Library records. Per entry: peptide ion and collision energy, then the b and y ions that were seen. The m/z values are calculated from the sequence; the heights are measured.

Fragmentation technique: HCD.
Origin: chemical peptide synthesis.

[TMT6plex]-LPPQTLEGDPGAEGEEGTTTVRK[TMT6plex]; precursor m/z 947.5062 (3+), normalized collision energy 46
  343.254 | 1000 [b1]
  366.750 | 20 [y4^2]
  376.276 | 590 [y1]
  417.274 | 50 [y5^2]
  440.307 | 160 [b2]
  496.309 | 120 [y7^2]
  532.377 | 50 [y2]
  560.830 | 50 [y8^2]
  631.445 | 40 [y3]
  653.862 | 70 [y10^2]
  665.418 | 110 [b4]
  732.493 | 30 [y4]
  753.902 | 30 [y12^2]
  766.466 | 80 [b5]
  782.412 | 50 [y13^2]
  830.939 | 230 [y14^2]
  833.541 | 30 [y5]
  934.588 | 40 [y6]
  991.610 | 130 [y7]
  1120.652 | 70 [y8]
  1249.695 | 30 [y9]
  1306.716 | 80 [y10]
  1435.759 | 20 [y11]
  1660.870 | 60 [y14]

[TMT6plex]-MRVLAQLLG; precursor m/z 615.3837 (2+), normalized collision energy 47
  189.123 | 236 [y2]
  361.211 | 135 [b1]
  365.236 | 236 [b4^2]
  400.754 | 360 [b5^2]
  464.784 | 1000 [b6^2]
  501.303 | 90 [y5]
  517.312 | 214 [b2]
  521.326 | 67 [b7^2]
  616.380 | 101 [b3]
  713.456 | 225 [y7]
  729.464 | 157 [b4]
  800.501 | 506 [b5]
  928.560 | 438 [b6]

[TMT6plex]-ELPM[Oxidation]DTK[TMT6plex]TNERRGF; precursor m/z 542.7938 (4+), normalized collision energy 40
  166.086 | 44 [y1]
  268.159 | 279 [y4^2]
  332.680 | 29 [y5^2]
  359.213 | 559 [b1]
  379.209 | 44 [y3]
  389.701 | 44 [y6^2]
  412.905 | 191 [y8^3]
  440.225 | 29 [y7^2]
  446.588 | 809 [y9^3]
  472.297 | 1000 [b2]
  484.930 | 74 [y10^3]
  535.310 | 44 [y4]
  566.293 | 15 [y12^3]
  649.356 | 118 [b12^3]
  669.378 | 74 [y9^2]
  726.891 | 29 [y10^2]
  817.429 | 88 [b10^2]
  831.412 | 29 [b5]

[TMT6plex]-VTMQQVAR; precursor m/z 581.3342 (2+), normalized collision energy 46
  175.119 | 1000 [y1]
  246.156 | 110 [y2]
  329.239 | 360 [b1]
  345.224 | 50 [y3]
  430.286 | 620 [b2]
  473.283 | 60 [y4]
  561.327 | 600 [b3]
  601.342 | 70 [y5]
  689.385 | 530 [b4]
  732.382 | 110 [y6]
  817.444 | 230 [b5]
  833.430 | 200 [y7]
  916.512 | 30 [b6]

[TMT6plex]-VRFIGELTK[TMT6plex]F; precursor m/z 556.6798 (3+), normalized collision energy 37
  166.086 | 117 [y1]
  243.174 | 195 [b2^2]
  316.708 | 52 [b3^2]
  329.239 | 78 [b1]
  373.250 | 39 [b4^2]
  401.760 | 91 [b5^2]
  466.282 | 740 [b6^2]
  485.340 | 52 [b2]
  522.824 | 156 [b7^2]
  523.344 | 675 [y2]
  573.348 | 156 [b8^2]
  624.392 | 1000 [y3]
  632.408 | 39 [b3]
  670.400 | 52 [y9^2]
  737.476 | 468 [y4]
  745.492 | 39 [b4]
  802.514 | 52 [b5]
  866.518 | 104 [y5]
  923.540 | 428 [y6]
  931.556 | 390 [b6]
  1036.624 | 117 [y7]
  1044.640 | 104 [b7]
  1145.688 | 182 [b8]
  1183.692 | 65 [y8]

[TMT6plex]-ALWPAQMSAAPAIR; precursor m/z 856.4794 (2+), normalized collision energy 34
  175.119 | 160 [y1]
  288.203 | 10 [y2]
  301.207 | 470 [b1]
  414.291 | 840 [b2]
  456.293 | 120 [y4]
  527.330 | 40 [y5]
  556.798 | 30 [y11^2]
  598.367 | 30 [y6]
  600.371 | 680 [b3]
  649.837 | 30 [y12^2]
  685.399 | 60 [y7]
  697.423 | 10 [b4]
  768.461 | 60 [b5]
  816.440 | 80 [y8]
  896.519 | 50 [b6]
  944.498 | 60 [y9]
  1015.535 | 70 [y10]
  1027.560 | 30 [b7]
  1112.588 | 1000 [y11]
  1114.592 | 20 [b8]
  1185.629 | 50 [b9]
  1256.666 | 110 [b10]
  1298.667 | 240 [y12]
  1411.751 | 140 [y13]
  1424.756 | 10 [b12]
  1537.840 | 10 [b13]

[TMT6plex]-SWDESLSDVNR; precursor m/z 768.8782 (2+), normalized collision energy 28
  175.119 | 330 [y1]
  289.162 | 50 [y2]
  317.202 | 230 [b1]
  388.230 | 1000 [y3]
  503.282 | 100 [b2]
  590.289 | 50 [y5]
  618.308 | 620 [b3]
  703.373 | 40 [y6]
  747.351 | 210 [b4]
  790.405 | 190 [y7]
  834.383 | 150 [b5]
  919.448 | 410 [y8]
  947.467 | 70 [b6]
  1034.499 | 120 [b7]
  1149.526 | 390 [b8]
  1220.554 | 80 [y10]
  1248.595 | 60 [b9]
  1362.637 | 70 [b10]

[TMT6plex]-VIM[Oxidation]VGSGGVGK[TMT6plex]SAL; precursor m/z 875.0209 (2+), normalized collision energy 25
  329.239 | 1000 [b1]
  442.323 | 1000 [b2]
  688.427 | 500 [b4]
  730.439 | 500 [b11^2]
  773.955 | 500 [b12^2]
  809.474 | 1000 [b13^2]
  1061.615 | 500 [y10]

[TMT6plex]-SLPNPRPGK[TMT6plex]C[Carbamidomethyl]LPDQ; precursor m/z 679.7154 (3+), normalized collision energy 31
  147.076 | 222 [y1]
  317.202 | 444 [b1]
  359.156 | 666 [y3]
  430.286 | 778 [b2]
  447.772 | 778 [b6^2]
  572.305 | 222 [y8^2]
  641.382 | 1000 [b4]
  698.882 | 444 [y10^2]
  804.430 | 778 [y12^2]
  839.995 | 222 [b11^2]
  860.972 | 222 [y13^2]
  1143.603 | 333 [y8]

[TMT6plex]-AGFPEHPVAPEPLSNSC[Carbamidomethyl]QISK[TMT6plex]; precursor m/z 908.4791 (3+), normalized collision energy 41
  120.081 | 10 [Imm-F]
  301.207 | 100 [b1]
  358.229 | 210 [b2]
  376.276 | 220 [y1]
  434.729 | 730 [b6^2]
  463.308 | 480 [y2]
  483.256 | 130 [b7^2]
  505.297 | 830 [b3]
  532.790 | 100 [b8^2]
  533.282 | 40 [y7^2]
  568.309 | 60 [b9^2]
  576.392 | 210 [y3]
  602.350 | 50 [b4]
  681.356 | 10 [b11^2]
  681.866 | 30 [y10^2]
  704.450 | 100 [y4]
  731.393 | 1000 [b5]
  864.481 | 70 [y5]
  868.451 | 320 [b6]
  951.513 | 90 [y6]
  965.504 | 30 [b7]
  1064.573 | 50 [b8]
  1065.556 | 50 [y7]
  1135.610 | 40 [b9]
  1152.588 | 60 [y8]
  1265.672 | 10 [y9]
  1362.725 | 60 [y10]
  1588.820 | 10 [y12]

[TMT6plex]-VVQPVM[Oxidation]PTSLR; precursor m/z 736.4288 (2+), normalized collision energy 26
  175.119 | 250 [y1]
  288.203 | 30 [y2]
  329.239 | 920 [b1]
  375.235 | 70 [y3]
  428.307 | 680 [b2]
  556.366 | 1000 [b3]
  572.313 | 40 [y10^2]
  573.336 | 180 [y5]
  720.371 | 40 [y6]
  752.487 | 280 [b5]
  899.522 | 260 [b6]
  916.492 | 600 [y8]
  1044.551 | 360 [y9]
  1097.623 | 40 [b8]
  1143.619 | 570 [y10]
  1184.655 | 50 [b9]
  1297.739 | 80 [b10]